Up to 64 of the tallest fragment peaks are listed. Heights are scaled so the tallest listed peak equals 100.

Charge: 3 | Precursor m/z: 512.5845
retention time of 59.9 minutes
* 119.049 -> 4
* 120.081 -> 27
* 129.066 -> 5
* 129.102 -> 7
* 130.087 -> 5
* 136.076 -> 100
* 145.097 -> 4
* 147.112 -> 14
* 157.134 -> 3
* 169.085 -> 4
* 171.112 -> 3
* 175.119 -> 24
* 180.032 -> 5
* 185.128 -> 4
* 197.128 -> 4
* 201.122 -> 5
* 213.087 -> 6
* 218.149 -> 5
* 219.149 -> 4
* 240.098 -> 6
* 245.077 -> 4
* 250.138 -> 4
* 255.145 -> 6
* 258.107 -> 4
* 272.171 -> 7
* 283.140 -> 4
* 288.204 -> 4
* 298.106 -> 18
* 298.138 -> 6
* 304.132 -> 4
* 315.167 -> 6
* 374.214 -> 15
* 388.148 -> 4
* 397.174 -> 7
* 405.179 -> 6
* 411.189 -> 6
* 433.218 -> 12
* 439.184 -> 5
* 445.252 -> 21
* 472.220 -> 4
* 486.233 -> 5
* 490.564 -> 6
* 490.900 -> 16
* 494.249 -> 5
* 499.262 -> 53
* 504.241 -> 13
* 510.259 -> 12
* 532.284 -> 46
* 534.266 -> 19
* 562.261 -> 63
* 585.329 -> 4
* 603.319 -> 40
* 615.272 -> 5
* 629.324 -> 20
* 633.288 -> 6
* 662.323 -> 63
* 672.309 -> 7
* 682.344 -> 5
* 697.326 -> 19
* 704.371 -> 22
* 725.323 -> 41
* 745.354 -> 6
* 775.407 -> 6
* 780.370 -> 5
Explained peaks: {"y1 +R": 175.119, "y3 +AQ": 374.214, "y4 +A": 445.252, "y5 +S": 532.284, "y6 +A": 603.319, "y7 +T": 704.371, "y8 +A": 775.407, "b2 +QE": 258.107, "b3 +F": 405.179, "b4 +V": 504.241, "b5 +E": 633.288, "b2-H2O": 240.098, "b3-NH3": 388.148, "b4-H2O": 486.233, "b5-H2O": 615.272, "immonium F": 120.081}
Proposed peptide: QEFVEQATASAAQR
Confidence in the match: firm
Chemical formula: C64H102N20O24 | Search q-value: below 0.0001 | Taxon: Chlamydomonas reinhardtii | Observed mass: 1534.732 Da

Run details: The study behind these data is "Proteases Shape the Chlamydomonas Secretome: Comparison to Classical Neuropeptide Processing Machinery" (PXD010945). The sample originates from Chlamydomonas reinhardtii. Sample conditions: material: soluble secretome of mating gametes; extract: SDS-PAGE gel slice, tryptic digest. Proteins were digested with trypsin. Instrument = Orbitrap Fusion.